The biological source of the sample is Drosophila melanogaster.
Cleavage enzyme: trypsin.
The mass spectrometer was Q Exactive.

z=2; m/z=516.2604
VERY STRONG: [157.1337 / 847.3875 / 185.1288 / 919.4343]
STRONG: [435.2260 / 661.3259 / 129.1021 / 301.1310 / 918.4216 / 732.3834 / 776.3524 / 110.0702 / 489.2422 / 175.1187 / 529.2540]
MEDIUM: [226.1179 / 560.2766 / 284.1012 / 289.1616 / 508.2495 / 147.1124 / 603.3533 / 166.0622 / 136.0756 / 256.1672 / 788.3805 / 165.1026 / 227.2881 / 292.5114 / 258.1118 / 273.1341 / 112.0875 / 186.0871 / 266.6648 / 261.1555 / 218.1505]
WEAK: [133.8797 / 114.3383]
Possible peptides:
  IAADTAAENR, 0.99
Elemental formula: C41H70N14O17 | Calculated mass: 1030.5043 Da | Precursor mass error: +1.9 ppm | Bonds covered: 8 of 9 | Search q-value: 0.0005 | Protein: Dynein regulatory complex subunit 4 (Gas8, Q8MT08) | Protein positions: 268-277 | Protein's organism: Drosophila melanogaster | Measured neutral mass: 1030.506 Da
Peak annotations: 157.1337 is a2 | 847.3875 is y8 | 185.1288 is b2 | 661.3259 is y6 | 918.4216 is y9 | 776.3524 is y7 | 489.2422 is y4 | 175.1187 is y1 | 560.2766 is y5 | 289.1616 is y2 | 256.1672 is b3 | 112.0875 is Imm-R-17